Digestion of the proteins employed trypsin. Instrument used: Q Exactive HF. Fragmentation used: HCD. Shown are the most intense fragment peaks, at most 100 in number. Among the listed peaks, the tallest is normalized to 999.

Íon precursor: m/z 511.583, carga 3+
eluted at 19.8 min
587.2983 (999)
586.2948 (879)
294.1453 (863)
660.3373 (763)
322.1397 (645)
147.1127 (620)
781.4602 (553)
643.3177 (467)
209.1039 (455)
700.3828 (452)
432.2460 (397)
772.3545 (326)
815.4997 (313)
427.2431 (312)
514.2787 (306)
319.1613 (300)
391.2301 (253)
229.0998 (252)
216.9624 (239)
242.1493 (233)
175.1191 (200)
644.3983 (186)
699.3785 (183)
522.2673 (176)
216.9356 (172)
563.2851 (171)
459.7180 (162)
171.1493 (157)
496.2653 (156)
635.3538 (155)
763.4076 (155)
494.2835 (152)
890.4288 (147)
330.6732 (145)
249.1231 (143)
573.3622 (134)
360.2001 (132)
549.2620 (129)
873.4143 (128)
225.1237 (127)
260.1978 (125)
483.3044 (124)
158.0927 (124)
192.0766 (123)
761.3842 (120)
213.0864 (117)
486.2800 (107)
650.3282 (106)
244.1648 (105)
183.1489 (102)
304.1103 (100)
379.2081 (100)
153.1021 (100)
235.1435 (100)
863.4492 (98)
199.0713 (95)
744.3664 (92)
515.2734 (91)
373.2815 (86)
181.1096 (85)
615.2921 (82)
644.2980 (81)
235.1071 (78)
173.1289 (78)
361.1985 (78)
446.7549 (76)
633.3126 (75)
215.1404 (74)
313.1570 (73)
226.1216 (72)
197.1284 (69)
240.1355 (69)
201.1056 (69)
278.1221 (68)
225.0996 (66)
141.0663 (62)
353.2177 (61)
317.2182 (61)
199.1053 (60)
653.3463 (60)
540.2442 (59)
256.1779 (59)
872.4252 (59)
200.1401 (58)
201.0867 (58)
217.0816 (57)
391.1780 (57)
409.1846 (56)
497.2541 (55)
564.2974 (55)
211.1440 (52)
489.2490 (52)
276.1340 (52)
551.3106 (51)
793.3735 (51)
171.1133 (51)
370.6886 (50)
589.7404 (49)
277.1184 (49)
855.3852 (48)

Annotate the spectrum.
y1 = 147.1127, b5-17^2 = 249.1231, b2 = 256.1779, b6-18^2 = 313.1570, y3 = 319.1613, y6^2 = 330.6732, b4 = 427.2431, y4 = 432.2460, a5 = 486.2800, b5-18 = 496.2653, b5-17 = 497.2541, b5 = 514.2787, y5 = 563.2851, b6 = 643.3177, y6 = 660.3373, y7-17 = 744.3664, y7 = 761.3842, b7 = 772.3545, b8-18 = 855.3852, y8-18 = 872.4252, b8 = 873.4143, y8 = 890.4288

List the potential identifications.
- RVGNSEETPMIGDK: secure, 99%

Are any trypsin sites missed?
Total missed: 1 (after R1).

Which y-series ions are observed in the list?
y1, y3, y4, y5, y6, y7 and y8.

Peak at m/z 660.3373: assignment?
m/z 660.3373 represents y6, namely the last 6 residues (PMIGDK), charge 1+.